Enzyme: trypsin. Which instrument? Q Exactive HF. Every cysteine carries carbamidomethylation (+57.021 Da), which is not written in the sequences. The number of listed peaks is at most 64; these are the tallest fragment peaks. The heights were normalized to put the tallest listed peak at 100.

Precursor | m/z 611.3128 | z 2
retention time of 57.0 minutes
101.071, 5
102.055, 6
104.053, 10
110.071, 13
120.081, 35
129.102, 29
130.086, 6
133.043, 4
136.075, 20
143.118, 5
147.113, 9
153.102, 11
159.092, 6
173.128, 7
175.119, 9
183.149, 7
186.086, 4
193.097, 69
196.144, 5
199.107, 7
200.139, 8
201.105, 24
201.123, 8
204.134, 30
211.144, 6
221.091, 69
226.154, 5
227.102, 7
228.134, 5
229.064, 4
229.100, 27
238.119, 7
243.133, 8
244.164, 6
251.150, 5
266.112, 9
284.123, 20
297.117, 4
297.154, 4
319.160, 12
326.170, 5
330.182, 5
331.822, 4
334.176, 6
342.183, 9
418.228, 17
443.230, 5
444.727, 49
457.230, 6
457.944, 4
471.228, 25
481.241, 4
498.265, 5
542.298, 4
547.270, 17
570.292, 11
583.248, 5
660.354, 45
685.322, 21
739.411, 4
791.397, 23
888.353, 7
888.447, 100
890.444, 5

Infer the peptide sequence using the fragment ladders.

The uncharged mass of the precursor at m/z 611.3128 (2+) is 1220.611 Da.

Reading the y ions from the C-terminus, with water plus a proton (19.018) as the start:
y1 147.113: +128.095 = K
y2 204.134: +57.021 = G
y3 319.160: +115.026 = D
y4 418.228: +99.068 = V
y5 547.270: +129.042 = E
y6 660.354: +113.084 = L/I
y7 791.397: +131.043 = M
y8 888.447: +97.050 = P
From the last y ion to the intact peptide (MH+): 333.17 = an unassigned stretch

b series, read from the N-terminus, starting from a proton (1.007):
b2 221.091: +220.084 = a gap (could be G + Y, in either order)
b3 334.176: +113.085 = L/I

Partial sequence: [gap 220.084]LPMLEVDGK. L = Leu or Ile.

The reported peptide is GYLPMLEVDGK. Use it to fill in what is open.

GY weighs 220.085, for the gap of 220.084.
Whole peptide: calculated 1220.611 Da, measured 1220.611.

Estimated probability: 99%
Fragment ions: 102.06 = imm E, 104.05 = imm M, 129.10 = y1-H2O, 130.09 = y1-NH3, 136.08 = imm Y, 147.11 = y1, 183.15 = int(LP-CO), 193.10 = a2, 201.11 = int(PM-CO), 204.13 = y2, 211.14 = int(LP), 221.09 = b2, 229.10 = int(PM), 243.13 = int(LE), 319.16 = y3, 334.18 = b3, 342.18 = int(LPM), 418.23 = y4, 444.73 = y8(2+), 457.23 = int(LEVD), 471.23 = int(PMLE), 547.27 = y5, 570.29 = int(PMLEV), 660.35 = y6, 685.32 = int(PMLEVD), 791.40 = y7, 888.45 = y8